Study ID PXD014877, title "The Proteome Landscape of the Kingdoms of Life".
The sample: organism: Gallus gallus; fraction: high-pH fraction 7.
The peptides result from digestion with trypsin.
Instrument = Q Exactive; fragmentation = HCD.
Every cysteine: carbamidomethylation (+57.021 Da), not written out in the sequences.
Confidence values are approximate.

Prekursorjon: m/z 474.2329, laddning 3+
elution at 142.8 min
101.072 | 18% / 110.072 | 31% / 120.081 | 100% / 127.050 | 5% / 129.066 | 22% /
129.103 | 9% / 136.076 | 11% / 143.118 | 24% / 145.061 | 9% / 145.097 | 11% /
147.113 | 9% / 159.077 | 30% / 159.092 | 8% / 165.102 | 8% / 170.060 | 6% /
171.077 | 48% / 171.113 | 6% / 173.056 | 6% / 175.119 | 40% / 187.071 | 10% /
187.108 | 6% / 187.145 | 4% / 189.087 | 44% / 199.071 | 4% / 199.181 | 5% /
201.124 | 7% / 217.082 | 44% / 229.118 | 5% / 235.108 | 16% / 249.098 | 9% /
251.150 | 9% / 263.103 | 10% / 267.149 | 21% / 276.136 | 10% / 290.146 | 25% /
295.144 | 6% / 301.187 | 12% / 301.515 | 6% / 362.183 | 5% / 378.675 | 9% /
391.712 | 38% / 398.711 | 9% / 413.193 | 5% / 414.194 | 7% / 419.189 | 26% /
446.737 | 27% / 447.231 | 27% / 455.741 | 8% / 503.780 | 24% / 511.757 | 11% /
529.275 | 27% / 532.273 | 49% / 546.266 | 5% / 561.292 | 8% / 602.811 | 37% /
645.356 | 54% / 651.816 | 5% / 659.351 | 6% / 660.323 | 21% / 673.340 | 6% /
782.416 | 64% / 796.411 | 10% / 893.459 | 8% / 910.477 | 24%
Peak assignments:
m/z 175.12: y1
m/z 290.15: y2
m/z 419.19: y3
m/z 532.27: y4
m/z 645.36: y5
m/z 782.42: y6
m/z 391.71: y6^2+
m/z 910.48: y7
m/z 455.74: y7^2+
m/z 529.28: y8^2+
m/z 602.81: y9^2+
m/z 660.32: y10^2+
m/z 217.08: b2
m/z 446.74: y7-18^2+
m/z 447.23: y7-17^2+
m/z 651.82: y10-17^2+
m/z 199.07: b2-18
m/z 189.09: a2
m/z 235.11: DF-28 internal
m/z 251.15: HL internal
m/z 263.10: DF internal
m/z 267.15: FF-28 internal
m/z 276.14: FQ internal
m/z 295.14: FF internal
m/z 413.19: FQH internal
m/z 101.07: Imm-Q
m/z 110.07: Imm-H
m/z 120.08: Imm-F
Putative peptide: TDFFQHLIEDR
Estimated confidence: 0.95
Not ruled out: none found
PTMs: none
Formula: C64H93N17O20
Monoisotopic mass: 1419.6783 Da
Explained intensity: 67%
Neutral mass: 1419.677 Da
Residues the ladder does not order: none